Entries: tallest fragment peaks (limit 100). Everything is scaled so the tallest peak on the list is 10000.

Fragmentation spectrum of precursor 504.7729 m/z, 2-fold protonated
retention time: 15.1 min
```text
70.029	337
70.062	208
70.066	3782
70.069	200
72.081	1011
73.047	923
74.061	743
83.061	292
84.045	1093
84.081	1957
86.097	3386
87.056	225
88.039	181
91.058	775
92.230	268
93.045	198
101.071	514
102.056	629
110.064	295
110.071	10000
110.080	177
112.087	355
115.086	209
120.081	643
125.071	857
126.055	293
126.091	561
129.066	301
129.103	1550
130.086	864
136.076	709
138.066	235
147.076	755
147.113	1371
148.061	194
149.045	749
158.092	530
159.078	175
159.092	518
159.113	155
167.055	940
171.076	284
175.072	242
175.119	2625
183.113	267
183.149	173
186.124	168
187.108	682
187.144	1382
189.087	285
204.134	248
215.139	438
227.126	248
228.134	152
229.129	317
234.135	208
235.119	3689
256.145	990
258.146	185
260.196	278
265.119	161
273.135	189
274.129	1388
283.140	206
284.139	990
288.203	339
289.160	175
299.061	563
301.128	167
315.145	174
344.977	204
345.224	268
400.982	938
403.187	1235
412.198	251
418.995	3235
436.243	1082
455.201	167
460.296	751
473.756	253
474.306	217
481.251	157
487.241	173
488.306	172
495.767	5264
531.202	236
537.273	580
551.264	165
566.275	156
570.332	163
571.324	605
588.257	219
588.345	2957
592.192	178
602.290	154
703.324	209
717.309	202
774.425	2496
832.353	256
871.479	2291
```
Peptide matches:
- HPWQATIR (99%)
Modifications: none
Monoisotopic mass: 1007.5301 Da
Precursor error: +1.1 ppm
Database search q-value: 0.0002
Source protein: Tequila, isoform G (teq, Q9VSU2)
Position in protein: 2558-2565
Protein's organism: Drosophila melanogaster
Order not fixed by the main ion series: Q4-T6
Peak assignments:
70.066 imm P
74.061 imm T
84.045 imm Q-NH3
86.097 imm L/I
101.071 imm Q
110.071 imm H
112.087 imm R-NH3
158.092 y1-NH3
159.092 imm W
175.119 y1
187.144 internal-TI-CO
215.139 internal-TI
235.119 b2
256.145 internal-PW-CO
284.139 internal-PW
288.203 y2
315.145 internal-WQ
403.187 b3-H2O
412.198 internal-PWQ
436.243 y7^2
495.767 parent-H2O^2
570.332 y5-H2O
571.324 y5-NH3
588.345 y5
703.324 b6-H2O
774.425 y6
871.479 y7

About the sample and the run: The sample analysed here came from Drosophila melanogaster. Sample conditions: material: larval hemolymph; genotype: fat body Mgat2-V5-TurboID (Golgi-targeted); treatment: wing disc ablation. Cleaved with trypsin. Precursors were fragmented using HCD; instrument: Q Exactive.